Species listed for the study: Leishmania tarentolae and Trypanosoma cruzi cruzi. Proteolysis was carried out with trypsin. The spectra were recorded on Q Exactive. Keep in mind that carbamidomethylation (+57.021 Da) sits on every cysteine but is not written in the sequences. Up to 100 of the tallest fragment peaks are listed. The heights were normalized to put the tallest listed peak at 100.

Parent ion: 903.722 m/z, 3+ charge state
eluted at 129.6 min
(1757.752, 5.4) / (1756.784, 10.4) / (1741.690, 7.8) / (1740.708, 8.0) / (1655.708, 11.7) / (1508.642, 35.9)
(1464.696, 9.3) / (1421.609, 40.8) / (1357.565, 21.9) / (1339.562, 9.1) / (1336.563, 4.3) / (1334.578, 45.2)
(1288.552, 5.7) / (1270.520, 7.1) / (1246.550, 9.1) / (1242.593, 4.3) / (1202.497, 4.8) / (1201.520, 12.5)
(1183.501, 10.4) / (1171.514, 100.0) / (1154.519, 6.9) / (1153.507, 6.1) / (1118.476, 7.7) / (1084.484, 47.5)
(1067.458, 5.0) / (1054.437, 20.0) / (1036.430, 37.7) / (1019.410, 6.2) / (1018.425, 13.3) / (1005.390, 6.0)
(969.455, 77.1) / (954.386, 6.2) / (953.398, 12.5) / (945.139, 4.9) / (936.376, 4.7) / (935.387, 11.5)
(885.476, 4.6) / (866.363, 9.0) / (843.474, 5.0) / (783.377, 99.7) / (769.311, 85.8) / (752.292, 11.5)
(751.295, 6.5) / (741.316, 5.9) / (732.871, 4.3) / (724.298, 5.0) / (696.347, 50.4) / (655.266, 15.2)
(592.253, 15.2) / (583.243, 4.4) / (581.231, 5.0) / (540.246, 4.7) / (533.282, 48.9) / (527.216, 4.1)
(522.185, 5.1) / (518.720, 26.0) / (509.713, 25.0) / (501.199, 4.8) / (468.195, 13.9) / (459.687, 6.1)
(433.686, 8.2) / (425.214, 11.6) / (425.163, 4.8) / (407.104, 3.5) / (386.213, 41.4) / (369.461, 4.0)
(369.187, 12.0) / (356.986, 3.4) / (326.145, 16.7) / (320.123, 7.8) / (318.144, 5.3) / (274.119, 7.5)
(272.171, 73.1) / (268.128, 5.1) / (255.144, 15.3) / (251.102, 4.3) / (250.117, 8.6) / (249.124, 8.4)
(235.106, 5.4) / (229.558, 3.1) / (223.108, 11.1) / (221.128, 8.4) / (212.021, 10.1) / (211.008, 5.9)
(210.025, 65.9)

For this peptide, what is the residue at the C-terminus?
Arginine [R].

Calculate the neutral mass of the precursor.
2708.144 Da, from (m/z − 1.00728) × 3.

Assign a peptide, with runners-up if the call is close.
STHVDDNPSTFSSYSDWSYFNPR [99%]

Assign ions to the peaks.
272.171 -> y2 | 386.213 -> y3 | 533.282 -> y4 | 696.347 -> y5 | 783.377 -> y6 | 969.455 -> y7 | 1084.484 -> y8 | 1171.514 -> y9 | 1334.578 -> y10 | 1421.609 -> y11 | 1508.642 -> y12 | 1655.708 -> y13 | 326.145 -> b3 | 425.214 -> b4 | 540.246 -> b5 | 655.266 -> b6 | 769.311 -> b7 | 866.363 -> b8 | 433.686 -> b8++ | 953.398 -> b9 | 1054.437 -> b10 | 1201.520 -> b11 | 1288.552 -> b12 | 1740.708 -> b16 | 255.144 -> y2-NH3 | 369.187 -> y3-NH3 | 1067.458 -> y8-NH3 | 1153.507 -> y9-H2O | 751.295 -> b7-H2O | 935.387 -> b9-H2O | 936.376 -> b9-NH3 | 468.195 -> b9-H2O++ | 1036.430 -> b10-H2O | 518.720 -> b10-H2O++ | 1183.501 -> b11-H2O | 592.253 -> b11-H2O++ | 1270.520 -> b12-H2O | 1357.565 -> b13-H2O | 741.316 -> a7 | 221.128 -> int TF-CO | 223.108 -> int SY-CO | 235.106 -> int FS | 249.124 -> int TF | 251.102 -> int SY | 274.119 -> int WS | 425.163 -> int SSYS | 1154.519 -> y9-H2O iso1

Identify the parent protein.
Mitochondrial SSU ribosomal protein (ECC02_002768, A0A7J6YC73, Trypanosoma cruzi), residues 482 to 504 (not unique: other genes encoding it, 1).

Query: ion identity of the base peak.
Ion y9 is the peak at m/z 1171.514: the last 9 residues (SDWSYFNPR), charge 1+.

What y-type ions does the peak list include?
y2, y3, y4, y5, y6, y7, y8, y9, y10, y11, y12 and y13.

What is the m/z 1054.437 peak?
The ion at m/z 1054.437 is b10, corresponding to the first 10 residues (STHVDDNPST), charge 1+.